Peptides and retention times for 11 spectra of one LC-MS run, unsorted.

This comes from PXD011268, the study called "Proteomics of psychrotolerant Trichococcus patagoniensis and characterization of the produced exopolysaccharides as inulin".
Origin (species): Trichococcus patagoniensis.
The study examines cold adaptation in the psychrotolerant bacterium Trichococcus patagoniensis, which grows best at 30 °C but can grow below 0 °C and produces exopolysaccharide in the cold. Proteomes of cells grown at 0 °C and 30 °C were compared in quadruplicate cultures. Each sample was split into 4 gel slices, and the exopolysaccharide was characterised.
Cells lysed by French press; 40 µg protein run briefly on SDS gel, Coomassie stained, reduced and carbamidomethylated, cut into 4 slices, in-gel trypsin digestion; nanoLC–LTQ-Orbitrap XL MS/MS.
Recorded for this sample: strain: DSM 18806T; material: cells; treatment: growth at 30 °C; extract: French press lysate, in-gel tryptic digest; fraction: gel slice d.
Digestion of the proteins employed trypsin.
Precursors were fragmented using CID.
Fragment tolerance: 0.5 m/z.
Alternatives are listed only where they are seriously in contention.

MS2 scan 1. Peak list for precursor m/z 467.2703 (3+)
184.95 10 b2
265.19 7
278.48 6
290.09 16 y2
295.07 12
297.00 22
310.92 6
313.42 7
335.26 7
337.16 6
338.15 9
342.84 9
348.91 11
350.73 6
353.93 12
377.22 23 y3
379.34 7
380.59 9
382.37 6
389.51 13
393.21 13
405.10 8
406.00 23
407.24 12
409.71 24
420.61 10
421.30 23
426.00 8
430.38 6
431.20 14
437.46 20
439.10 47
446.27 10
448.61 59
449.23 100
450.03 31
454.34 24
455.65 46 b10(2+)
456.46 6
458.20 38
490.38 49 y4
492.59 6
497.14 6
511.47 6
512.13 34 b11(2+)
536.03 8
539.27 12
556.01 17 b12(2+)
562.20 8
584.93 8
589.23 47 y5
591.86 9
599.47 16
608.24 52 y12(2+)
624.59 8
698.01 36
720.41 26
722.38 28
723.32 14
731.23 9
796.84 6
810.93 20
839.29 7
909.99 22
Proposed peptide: AIASGANILVLSDR (99%)
tR = 35.3 min

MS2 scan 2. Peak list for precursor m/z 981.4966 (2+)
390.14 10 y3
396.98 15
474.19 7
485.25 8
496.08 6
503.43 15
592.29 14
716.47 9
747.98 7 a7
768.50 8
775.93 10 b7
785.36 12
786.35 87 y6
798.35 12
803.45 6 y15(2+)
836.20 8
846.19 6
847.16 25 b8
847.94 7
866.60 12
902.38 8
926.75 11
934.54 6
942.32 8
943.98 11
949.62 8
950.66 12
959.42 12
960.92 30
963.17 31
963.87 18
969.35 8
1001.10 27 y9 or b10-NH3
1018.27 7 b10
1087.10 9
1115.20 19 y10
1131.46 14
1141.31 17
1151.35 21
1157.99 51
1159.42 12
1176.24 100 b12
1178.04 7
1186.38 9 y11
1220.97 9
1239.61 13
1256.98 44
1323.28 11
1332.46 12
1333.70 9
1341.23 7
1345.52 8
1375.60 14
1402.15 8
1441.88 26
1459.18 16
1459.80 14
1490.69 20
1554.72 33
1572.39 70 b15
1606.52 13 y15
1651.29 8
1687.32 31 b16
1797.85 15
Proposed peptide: EIIDAYAANGGTPWLDQK (90%)
tR = 37.7 min

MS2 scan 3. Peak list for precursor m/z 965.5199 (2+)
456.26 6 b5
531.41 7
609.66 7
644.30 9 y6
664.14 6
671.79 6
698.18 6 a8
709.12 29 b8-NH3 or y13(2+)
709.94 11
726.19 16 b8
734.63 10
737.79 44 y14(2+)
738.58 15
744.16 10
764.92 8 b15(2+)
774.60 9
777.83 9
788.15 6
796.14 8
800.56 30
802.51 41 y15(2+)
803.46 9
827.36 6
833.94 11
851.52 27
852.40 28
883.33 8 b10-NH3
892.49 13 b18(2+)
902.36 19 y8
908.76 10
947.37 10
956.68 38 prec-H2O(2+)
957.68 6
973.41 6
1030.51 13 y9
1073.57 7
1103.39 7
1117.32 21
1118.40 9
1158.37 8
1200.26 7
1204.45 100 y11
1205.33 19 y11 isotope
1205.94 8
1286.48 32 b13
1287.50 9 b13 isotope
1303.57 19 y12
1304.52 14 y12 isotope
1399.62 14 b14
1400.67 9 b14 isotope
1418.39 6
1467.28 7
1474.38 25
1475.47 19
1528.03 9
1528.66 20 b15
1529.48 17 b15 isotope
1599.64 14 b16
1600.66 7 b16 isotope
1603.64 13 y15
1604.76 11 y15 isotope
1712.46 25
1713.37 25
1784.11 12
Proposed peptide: GGIVEGNVSSKEEIEALAK (99%)
tR = 28.7 min

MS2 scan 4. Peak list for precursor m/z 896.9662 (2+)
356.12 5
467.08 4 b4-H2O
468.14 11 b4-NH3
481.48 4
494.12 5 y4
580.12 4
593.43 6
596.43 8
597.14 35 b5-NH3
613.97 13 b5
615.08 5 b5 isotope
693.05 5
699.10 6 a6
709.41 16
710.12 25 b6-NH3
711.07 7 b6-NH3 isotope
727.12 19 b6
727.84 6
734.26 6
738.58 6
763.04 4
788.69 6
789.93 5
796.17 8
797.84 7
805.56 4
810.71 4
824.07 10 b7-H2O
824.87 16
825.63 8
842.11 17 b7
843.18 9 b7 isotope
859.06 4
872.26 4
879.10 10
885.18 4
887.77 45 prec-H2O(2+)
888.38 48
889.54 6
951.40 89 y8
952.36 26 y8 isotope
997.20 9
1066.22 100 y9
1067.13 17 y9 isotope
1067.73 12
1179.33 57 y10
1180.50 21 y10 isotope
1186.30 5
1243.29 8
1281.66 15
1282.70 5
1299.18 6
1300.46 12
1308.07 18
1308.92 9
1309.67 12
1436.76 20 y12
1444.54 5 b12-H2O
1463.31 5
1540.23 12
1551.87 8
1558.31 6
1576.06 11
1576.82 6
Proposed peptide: QLDQEIDPNFVYIAK (99%)
tR = 37.9 min

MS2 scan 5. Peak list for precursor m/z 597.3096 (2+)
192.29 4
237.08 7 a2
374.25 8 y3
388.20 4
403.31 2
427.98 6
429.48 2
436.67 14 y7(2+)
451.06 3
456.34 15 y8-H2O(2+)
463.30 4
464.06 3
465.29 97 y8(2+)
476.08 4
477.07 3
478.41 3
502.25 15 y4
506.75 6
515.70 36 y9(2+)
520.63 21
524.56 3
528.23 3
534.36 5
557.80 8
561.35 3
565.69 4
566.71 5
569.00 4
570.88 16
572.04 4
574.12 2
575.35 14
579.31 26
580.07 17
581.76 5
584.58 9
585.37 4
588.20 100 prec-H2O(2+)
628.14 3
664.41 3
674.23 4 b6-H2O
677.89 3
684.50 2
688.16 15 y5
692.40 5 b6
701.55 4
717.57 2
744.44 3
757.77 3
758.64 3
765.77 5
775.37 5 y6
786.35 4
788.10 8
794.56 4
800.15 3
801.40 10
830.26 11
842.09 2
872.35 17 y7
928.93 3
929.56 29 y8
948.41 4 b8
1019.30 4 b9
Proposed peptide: YTGPSWKQAR (99%)
tR = 17.1 min

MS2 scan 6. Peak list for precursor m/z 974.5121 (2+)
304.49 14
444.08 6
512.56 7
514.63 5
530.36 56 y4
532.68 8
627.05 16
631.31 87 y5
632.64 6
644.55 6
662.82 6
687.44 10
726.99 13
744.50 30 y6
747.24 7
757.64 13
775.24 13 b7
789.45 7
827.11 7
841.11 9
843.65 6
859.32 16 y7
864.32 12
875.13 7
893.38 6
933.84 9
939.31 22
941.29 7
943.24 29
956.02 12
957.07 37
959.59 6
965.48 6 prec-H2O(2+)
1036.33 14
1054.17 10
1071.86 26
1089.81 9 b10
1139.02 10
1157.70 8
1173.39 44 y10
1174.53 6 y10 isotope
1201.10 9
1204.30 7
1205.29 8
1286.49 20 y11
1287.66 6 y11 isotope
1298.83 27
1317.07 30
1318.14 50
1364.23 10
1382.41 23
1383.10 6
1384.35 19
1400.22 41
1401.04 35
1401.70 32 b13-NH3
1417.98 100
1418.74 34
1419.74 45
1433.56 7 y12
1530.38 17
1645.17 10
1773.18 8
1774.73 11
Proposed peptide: LSNLSFLSINDLTPEER (99%)
tR = 46.4 min

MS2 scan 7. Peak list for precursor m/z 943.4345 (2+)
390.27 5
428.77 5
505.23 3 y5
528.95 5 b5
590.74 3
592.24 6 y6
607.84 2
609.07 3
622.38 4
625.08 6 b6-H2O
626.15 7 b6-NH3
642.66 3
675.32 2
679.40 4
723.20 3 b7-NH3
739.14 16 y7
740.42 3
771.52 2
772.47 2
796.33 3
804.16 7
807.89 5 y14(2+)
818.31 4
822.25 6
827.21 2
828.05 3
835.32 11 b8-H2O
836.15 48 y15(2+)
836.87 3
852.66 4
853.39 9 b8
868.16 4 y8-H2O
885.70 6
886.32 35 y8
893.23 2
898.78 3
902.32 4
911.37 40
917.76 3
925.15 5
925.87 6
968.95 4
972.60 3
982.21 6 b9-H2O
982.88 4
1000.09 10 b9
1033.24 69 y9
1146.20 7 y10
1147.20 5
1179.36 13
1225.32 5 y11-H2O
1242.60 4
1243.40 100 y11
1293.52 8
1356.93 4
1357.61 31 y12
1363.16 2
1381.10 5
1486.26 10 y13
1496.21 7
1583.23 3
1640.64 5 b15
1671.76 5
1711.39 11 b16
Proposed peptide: TLGQENPIFM(ox)M(ox)SDSGAR (99%)
tR = 27.8 min

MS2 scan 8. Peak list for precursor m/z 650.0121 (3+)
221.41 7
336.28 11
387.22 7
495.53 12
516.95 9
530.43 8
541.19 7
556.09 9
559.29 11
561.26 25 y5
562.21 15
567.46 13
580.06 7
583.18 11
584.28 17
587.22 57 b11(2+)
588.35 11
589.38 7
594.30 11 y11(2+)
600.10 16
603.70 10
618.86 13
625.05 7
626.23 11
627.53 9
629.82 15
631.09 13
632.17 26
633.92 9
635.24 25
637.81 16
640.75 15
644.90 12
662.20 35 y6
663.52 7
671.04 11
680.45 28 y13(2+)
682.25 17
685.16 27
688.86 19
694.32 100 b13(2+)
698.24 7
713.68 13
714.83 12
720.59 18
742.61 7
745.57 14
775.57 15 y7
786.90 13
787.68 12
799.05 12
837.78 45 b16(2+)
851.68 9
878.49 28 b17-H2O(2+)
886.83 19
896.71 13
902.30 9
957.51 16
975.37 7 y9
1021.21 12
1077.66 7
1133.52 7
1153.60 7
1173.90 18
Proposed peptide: TNNMKDGIVSLITGETVR (99%)
tR = 44.0 min

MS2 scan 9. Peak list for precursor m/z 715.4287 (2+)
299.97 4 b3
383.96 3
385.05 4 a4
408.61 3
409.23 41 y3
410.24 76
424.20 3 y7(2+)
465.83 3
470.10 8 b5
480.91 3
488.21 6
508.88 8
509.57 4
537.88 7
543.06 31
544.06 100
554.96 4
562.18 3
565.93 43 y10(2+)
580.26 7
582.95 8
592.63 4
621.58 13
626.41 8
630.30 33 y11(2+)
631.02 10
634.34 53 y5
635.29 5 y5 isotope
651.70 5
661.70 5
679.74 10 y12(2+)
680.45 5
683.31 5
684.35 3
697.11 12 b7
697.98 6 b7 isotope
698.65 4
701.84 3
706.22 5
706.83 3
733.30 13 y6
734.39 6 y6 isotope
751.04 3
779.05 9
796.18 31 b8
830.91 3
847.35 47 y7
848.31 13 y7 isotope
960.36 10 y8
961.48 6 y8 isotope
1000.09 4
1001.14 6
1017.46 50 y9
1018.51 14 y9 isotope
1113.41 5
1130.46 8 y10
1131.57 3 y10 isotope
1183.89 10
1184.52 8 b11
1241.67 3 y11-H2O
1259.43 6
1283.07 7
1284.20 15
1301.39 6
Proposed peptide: AVELGLNVPKYVK (99%)
tR = 31.6 min

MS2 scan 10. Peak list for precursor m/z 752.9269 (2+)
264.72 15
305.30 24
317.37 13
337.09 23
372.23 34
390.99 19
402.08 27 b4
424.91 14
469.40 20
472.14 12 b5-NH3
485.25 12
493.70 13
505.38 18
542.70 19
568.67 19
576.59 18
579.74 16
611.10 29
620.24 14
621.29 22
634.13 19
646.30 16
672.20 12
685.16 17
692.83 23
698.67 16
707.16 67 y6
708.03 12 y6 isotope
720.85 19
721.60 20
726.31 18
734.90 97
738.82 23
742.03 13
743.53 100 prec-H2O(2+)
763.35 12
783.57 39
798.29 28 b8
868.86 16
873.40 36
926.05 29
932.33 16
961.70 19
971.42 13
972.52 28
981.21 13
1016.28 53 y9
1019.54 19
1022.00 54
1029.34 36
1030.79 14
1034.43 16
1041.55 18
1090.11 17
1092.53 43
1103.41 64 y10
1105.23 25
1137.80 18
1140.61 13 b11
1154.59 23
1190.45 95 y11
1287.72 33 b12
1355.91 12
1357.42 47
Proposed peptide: SNISSPLVQTLFAK (98%)
tR = 44.0 min

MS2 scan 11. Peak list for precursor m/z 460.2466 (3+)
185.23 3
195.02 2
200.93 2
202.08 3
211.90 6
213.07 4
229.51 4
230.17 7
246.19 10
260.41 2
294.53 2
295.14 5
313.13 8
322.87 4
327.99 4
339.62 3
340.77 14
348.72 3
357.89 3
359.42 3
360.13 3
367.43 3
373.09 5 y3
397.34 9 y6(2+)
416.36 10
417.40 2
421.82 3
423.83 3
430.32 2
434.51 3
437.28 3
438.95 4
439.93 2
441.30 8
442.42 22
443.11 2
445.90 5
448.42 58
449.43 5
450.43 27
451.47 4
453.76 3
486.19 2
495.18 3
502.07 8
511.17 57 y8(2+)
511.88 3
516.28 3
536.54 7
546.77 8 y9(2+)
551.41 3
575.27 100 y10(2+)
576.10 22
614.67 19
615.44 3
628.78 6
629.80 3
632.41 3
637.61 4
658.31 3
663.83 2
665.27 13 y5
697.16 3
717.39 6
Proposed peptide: DNGALDKYEIIK (99%)
tR = 29.3 min